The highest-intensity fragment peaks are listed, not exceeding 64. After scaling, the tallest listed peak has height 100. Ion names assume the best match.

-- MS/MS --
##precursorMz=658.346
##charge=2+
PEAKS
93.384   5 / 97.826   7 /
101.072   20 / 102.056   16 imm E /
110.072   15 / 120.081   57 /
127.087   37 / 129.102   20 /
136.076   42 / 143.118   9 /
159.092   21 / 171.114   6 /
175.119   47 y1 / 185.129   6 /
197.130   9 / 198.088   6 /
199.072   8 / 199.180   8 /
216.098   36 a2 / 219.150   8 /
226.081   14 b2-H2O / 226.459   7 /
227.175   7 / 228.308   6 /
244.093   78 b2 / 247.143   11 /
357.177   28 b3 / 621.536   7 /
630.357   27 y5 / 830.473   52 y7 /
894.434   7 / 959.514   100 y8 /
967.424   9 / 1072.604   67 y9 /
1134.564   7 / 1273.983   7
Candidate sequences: {"NEIETVLNLDR": 0.99}
Calculated mass: 1314.6779 Da
Backbone bonds with an ion: 5 of 10
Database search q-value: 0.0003
From protein: AAA+ ATPase ClpV1 (clpV1, Q9I742)
Neutral mass: 1314.677 Da

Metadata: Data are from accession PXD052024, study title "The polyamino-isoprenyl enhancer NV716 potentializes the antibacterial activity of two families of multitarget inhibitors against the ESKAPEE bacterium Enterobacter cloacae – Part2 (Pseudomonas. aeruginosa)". The analysed material came from Pseudomonas aeruginosa BWHPSA046. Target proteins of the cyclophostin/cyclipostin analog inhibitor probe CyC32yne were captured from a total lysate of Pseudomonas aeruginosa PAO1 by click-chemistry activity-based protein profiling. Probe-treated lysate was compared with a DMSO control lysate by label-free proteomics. Experimental condition: strain: PAO1; material: total cell lysate; extract: streptavidin enrichment of desthiobiotin-clicked proteins. Proteolysis was carried out with trypsin. Instrument: Q Exactive Plus. Multiply charged fragments may be listed at their singly charged m/z, since the data were charge-deconvoluted.